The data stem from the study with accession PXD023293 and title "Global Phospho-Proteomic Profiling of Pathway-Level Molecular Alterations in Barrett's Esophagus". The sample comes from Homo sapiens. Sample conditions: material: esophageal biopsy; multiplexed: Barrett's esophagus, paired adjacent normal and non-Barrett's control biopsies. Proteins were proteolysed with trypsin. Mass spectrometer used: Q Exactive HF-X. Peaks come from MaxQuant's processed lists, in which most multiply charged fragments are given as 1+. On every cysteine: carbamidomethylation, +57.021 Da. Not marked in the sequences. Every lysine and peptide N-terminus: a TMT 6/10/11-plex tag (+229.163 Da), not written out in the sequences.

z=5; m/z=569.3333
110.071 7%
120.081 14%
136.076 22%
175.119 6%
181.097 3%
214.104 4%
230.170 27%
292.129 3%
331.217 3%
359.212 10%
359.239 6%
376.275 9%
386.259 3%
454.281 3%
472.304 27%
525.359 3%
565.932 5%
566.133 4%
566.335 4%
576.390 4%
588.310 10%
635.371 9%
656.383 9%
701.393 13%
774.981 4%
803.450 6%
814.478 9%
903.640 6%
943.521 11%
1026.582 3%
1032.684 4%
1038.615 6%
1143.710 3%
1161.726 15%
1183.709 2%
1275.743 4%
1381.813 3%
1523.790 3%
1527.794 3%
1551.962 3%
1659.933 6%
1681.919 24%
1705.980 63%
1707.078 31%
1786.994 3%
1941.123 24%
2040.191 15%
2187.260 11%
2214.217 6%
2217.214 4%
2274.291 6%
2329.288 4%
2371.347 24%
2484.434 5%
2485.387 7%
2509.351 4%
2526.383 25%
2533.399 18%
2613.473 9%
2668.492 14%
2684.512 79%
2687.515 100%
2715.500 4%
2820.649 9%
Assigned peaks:
120.081  imm(F)
230.170  whole tag
331.217  a(1)
359.212  b(1)
376.275  y(1)
565.932  precursor-NH3^5
566.133  precursor-NH3^5 iso1
566.335  precursor-NH3^5 iso2
656.383  b(4)
803.450  b(5)
903.640  y(4)
1032.684  y(5)
1143.710  y(6)-H2O
1161.726  y(6)
1681.919  b(11)
1941.123  y(11)
2040.191  y(12)
2187.260  y(13)
2274.291  y(14)
2371.347  y(15)
2484.434  y(16)
Best hit: ELPSFVGEKVDEEGLKK, carrying a sodium ion in place of a proton (+21.982 Da) at an undetermined site
Conf.: 0.90
Source protein: Protein S100-A2 (S100A2, P29034)
Location: 42-58
Protein's organism: Homo sapiens
Precursor neutral mass: 2841.630 Da